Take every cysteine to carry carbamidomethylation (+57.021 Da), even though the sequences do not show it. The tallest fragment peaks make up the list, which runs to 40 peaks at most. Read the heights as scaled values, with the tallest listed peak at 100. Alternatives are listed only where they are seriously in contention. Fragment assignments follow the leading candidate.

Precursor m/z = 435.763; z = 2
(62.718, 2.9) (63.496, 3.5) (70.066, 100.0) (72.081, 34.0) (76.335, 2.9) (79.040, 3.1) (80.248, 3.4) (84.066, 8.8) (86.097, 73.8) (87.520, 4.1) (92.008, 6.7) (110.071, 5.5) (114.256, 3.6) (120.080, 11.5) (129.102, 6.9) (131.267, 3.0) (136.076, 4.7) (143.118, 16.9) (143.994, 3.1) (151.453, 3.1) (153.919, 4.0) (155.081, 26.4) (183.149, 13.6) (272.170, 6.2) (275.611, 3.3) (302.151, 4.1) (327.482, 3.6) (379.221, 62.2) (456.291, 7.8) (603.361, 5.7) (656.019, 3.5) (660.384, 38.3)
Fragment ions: 272.170 is y2 +PR; 456.291 is y4 +AI; 603.361 is y5 +F; 660.384 is y6 +G; 379.221 is y7²⁺ +P; 183.149 is a2; 155.081 is PG internal; 302.151 is PGF internal; 70.066 is immonium P; 86.097 is immonium L/I; 120.080 is immonium F
Ranked matches:
- LPGFAIPR - confident
Formula: C42H67N11O9
Monoisotopic mass: 869.5123 Da
Share of listed intensity explained: 73%
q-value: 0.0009
Neutral mass: 869.511 Da
Stretches of unproven order: A5-I6, P7-R8

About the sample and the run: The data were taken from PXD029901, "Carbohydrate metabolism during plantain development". The sample originates from Musa AAB Group. Sample details: material: fruit pulp; extract: phenol extraction, ammonium acetate precipitation, tryptic digest. Protein cleavage by trypsin. Note that the instrument was Q Exactive.